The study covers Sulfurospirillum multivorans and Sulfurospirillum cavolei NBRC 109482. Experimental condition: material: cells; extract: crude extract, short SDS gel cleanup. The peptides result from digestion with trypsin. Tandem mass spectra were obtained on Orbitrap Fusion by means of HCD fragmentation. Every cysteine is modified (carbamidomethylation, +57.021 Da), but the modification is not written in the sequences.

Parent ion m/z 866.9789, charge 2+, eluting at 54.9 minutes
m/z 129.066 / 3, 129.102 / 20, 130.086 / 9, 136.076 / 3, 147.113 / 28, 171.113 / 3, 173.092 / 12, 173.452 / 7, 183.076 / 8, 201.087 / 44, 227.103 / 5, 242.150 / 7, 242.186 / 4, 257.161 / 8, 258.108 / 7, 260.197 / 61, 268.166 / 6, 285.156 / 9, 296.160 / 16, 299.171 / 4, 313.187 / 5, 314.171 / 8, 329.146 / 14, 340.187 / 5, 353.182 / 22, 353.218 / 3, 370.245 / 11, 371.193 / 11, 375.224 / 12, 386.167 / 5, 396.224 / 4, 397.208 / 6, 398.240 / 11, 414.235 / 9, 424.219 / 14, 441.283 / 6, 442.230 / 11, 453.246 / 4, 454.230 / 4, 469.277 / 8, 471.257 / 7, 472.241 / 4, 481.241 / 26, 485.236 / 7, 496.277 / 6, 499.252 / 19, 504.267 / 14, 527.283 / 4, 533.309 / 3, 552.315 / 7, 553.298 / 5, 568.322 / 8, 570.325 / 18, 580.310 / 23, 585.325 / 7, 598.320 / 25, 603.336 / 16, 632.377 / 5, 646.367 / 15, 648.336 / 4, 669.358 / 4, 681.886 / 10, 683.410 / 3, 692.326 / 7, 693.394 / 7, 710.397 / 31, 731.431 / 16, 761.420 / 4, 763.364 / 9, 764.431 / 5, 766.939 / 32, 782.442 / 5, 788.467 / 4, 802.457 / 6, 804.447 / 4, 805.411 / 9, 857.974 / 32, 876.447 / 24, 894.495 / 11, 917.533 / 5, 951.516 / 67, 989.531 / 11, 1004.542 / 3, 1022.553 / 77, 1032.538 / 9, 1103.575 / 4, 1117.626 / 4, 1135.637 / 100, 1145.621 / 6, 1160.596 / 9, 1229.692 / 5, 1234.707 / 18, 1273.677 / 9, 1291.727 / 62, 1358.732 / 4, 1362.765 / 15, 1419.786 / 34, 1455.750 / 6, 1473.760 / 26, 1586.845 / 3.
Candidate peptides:
#1 EALGAGVLAGYKVEDIK (99%)
Elemental formula: C78H129N19O25; Calculated mass: 1731.9407 Da; Error: +1.5 ppm; Explained intensity: 80%; Bonds covered: 16 of 16; Protein: Elongation factor G (fusA, A0AA86AJA1); Precursor neutral mass: 1731.943 Da; Order not shown by the fragments: none
Ion assignments:
129.066	int(GA)
129.102	y1-H2O
130.086	y1-NH3
136.076	immonium Y
147.113	y1
171.113	int(LG)
173.092	a2
183.076	b2-H2O
201.087	b2
242.150	int(ALG)
242.186	y2-H2O
260.197	y2
285.156	int(GAGV)
296.160	b3-H2O
299.171	int(LGAG)
313.187	int(ALGA)
314.171	b3
353.182	b4-H2O
371.193	b4
375.224	y3
414.235	a5
424.219	b5-H2O
442.230	b5
471.257	a6
472.241	int(KVED)
481.241	b6-H2O
499.252	b6
504.267	y4
568.322	y10^2+
570.325	a7
580.310	b7-H2O
585.325	y5-H2O
598.320	b7
603.336	y5
646.367	y12^2+
681.886	y13^2+
693.394	b8-H2O
710.397	y14^2+
731.431	y6
764.431	b9-H2O
766.939	y15^2+
782.442	b9
802.457	y16^2+
857.974	parent-H2O^2+
894.495	y7
951.516	y8
1004.542	y9-H2O
1022.553	y9
1117.626	y10-H2O
1135.637	y10
1229.692	b13
1234.707	y11
1291.727	y12
1358.732	b14
1362.765	y13
1419.786	y14
1455.750	b15-H2O
1473.760	b15
1586.845	b16